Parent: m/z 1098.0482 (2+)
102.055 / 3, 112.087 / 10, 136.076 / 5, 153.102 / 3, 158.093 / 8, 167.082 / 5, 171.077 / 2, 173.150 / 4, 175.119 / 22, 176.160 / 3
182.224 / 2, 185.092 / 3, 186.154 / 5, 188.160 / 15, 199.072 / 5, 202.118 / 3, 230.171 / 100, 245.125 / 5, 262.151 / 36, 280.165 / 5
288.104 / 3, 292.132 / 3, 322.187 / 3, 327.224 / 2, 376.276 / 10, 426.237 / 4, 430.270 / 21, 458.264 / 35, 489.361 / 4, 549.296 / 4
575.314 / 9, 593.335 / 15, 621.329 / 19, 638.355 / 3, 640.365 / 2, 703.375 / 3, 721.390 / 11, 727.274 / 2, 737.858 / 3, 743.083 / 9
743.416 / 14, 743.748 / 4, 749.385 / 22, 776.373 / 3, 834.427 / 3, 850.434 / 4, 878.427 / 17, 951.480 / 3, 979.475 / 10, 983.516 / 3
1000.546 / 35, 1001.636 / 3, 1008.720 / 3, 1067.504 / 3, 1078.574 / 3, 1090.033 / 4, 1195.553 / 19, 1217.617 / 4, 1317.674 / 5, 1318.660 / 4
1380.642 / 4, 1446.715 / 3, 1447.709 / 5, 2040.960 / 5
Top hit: [TMT6plex]-PMYQETSEPSLQALESR, probability 99%
Modified residues: a TMT 6/10/11-plex tag on the N-terminus
Chemical formula: C91[13C]4H152N23[15N]O33S
Precursor error: +1.8 ppm
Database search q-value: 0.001
Species: Mus musculus
Ion assignments:
| m/z | ion |
|---|---|
| 102.055 | imm. E |
| 112.087 | imm. R-NH3 |
| 136.076 | imm. Y |
| 158.093 | y1-NH3+ |
| 167.082 | int. PS-H2O |
| 175.119 | y1+ |
| 185.092 | int. PS |
| 230.171 | whole tag |
| 245.125 | y2-NH3+ |
| 262.151 | y2+ |
| 292.132 | int. YQ |
| 327.224 | b1+ |
| 426.237 | int. PSLQ |
| 430.270 | a2+ |
| 458.264 | b2+ |
| 575.314 | y5+ |
| 593.335 | a3+ |
| 621.329 | b3+ |
| 703.375 | y6+ |
| 721.390 | a4+ |
| 749.385 | b4+ |
| 850.434 | a5+ |
| 878.427 | b5+ |
| 951.480 | a6+ |
| 979.475 | b6+ |
| 983.516 | y9-NH3+ |
| 1000.546 | y9+ |
| 1195.553 | b8+ |
| 1317.674 | y12+ |
| 1446.715 | y13+ |
| 1447.709 | y13+ 13C |

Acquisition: The biological material was derived from Mus musculus. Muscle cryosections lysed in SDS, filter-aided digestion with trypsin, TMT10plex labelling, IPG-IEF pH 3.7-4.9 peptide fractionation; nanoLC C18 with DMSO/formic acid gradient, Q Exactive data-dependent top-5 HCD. Sample details: strain: C57BL/6 background; material: tibialis anterior muscle; health: mixed: healthy and Duchenne muscular dystrophy models; multiplexed genotypes: wild type, mdx, mdx52 (3 mice each); fraction: IEF fraction 32. Cleaved with trypsin. Fragmentation: HCD; instrument: Q Exactive.